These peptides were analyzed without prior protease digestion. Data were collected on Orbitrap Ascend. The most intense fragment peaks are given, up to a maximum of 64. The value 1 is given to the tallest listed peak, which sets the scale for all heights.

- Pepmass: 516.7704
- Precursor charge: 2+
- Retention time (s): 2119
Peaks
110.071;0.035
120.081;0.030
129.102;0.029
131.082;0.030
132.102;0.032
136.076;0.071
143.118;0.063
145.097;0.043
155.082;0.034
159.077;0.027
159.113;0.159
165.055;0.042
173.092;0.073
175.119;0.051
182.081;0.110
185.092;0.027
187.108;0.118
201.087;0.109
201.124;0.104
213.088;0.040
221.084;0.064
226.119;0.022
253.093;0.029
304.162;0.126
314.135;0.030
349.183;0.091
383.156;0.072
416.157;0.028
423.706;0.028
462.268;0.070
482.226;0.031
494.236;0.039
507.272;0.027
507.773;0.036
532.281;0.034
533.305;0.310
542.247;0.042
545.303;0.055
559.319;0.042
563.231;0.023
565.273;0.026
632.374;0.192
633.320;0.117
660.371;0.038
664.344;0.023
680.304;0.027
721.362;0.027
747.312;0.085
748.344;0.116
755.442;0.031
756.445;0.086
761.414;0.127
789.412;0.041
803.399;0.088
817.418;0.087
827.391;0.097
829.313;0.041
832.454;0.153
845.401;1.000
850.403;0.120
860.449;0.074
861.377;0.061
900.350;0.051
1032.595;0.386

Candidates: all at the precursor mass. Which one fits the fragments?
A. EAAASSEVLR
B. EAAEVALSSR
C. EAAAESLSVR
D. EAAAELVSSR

Selected: B, EAAEVALSSR. Matched fragment ions of the b and y series: 4 for A, 8 for B, 4 for C and 5 for D.

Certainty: 99%
Explained peaks: a2 = 173.092 | y1 = 175.119 | b2 = 201.087 | y3 = 349.183 | b4-H2O = 383.156 | y4 = 462.268 | b5-H2O = 482.226 | y5 = 533.305 | y6 = 632.374 | y7 = 761.414 | y8 = 832.454